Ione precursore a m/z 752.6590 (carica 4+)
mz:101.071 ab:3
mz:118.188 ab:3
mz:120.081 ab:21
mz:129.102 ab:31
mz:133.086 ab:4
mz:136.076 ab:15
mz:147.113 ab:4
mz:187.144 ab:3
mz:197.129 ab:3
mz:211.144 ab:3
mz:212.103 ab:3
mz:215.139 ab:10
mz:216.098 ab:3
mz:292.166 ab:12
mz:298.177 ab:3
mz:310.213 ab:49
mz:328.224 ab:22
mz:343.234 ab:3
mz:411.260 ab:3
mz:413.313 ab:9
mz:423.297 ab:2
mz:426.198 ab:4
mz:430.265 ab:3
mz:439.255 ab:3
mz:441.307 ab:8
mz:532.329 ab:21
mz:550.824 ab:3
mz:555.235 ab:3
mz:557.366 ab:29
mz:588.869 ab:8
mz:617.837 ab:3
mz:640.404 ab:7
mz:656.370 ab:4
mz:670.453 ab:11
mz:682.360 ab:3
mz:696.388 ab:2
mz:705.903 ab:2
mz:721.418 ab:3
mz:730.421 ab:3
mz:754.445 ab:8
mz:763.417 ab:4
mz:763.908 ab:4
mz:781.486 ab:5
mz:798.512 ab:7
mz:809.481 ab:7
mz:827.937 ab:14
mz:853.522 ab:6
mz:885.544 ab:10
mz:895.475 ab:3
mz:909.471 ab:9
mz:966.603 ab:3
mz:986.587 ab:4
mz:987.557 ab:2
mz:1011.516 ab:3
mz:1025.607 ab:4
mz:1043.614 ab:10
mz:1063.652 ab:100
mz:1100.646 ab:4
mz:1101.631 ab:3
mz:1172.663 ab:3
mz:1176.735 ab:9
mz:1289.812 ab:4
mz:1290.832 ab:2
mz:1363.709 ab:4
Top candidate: YKPDLIKEIPNVDEYFGTSQLPSLLK
Assignment confidence: 99%
Mods: none
Formula: C140H219N31O42
Calculated mass: 3006.5954 Da
Precursor error: +3.8 ppm
Cleavages seen: 17 of 25
Organism: Cellulophaga lytica
Observed mass: 3006.607 Da
Order not fixed by the main ion series: Y1-K2, P3-I6, K7-E8, P10-N11, P22-S23
Peak assignments: imm Q = 101.071 | imm F = 120.081 | y1-H2O = 129.102 | imm Y = 136.076 | y1 = 147.113 | y3²⁺ = 187.144 | b2 = 292.166 | internal-LPS = 298.177 | internal-LPSL = 411.260 | internal-PNVD = 426.198 | internal-PDLI = 439.255 | b9²⁺ = 550.824 | y5 = 557.366 | b11²⁺ = 656.370 | y6 = 670.453 | b12²⁺ = 705.903 | b6 = 730.421 | b13²⁺ = 763.417 | y7-NH3 = 781.486 | y7 = 798.512 | b14²⁺ = 827.937 | y8 = 885.544 | b15²⁺ = 909.471 | y9 = 986.587 | b8 = 987.557 | b17²⁺ = 1011.516 | y10-H2O = 1025.607 | y10 = 1043.614 | b9 = 1100.646 | y11-H2O = 1172.663
Likely co-fragmented peptide: LTILPLVNPISPVK (2+, m/z 752.48): b2 = 215.139 | b3 = 328.224 | y3 = 343.234 | y4 = 430.265 | b4 = 441.307 | y6 = 640.404 | y7 = 754.445 | y9 = 966.603 | y10 = 1063.652 | y11 = 1176.735

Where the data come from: The study's record names Cellulophaga lytica and Pseudosulfitobacter pseudonitzschiae. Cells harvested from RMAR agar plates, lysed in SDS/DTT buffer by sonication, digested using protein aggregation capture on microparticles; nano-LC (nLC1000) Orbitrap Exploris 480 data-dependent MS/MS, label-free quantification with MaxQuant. Cleaved with trypsin. Acquisition details: instrument Orbitrap Exploris 480, fragmentation HCD.